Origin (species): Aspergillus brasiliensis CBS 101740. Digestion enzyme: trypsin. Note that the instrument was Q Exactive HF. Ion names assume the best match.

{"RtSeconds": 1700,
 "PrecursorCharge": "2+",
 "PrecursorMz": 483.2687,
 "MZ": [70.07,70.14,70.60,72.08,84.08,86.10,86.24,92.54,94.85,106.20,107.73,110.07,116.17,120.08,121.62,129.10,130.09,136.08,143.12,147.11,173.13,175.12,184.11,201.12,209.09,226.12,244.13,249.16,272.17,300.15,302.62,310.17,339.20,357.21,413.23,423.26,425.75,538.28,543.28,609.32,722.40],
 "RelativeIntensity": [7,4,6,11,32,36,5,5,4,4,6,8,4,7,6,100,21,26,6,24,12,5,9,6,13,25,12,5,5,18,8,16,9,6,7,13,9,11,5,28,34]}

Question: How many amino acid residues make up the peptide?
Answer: The peptide has 8 residues.

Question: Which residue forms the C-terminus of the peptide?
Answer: Lysine (K).

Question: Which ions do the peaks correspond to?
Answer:
147.11 → y1
310.17 → y2
423.26 → y3
538.28 → y4
609.32 → y5
722.40 → y6
425.75 → y7^2
244.13 → b2
357.21 → b3
543.28 → b5
129.10 → y1-H2O
130.09 → y1-NH3
226.12 → b2-H2O
339.20 → b3-H2O
300.15 → internal LAD
84.08 → immonium K-NH3
86.10 → immonium L/I
136.08 → immonium Y

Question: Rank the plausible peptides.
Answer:
  DKLADLYK (very high, 99%)

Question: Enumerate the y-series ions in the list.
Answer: y1, y2, y3, y4, y5, y6 and y7.

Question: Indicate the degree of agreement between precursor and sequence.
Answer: Calculated m/z: 483.2687; error: -0.1 ppm.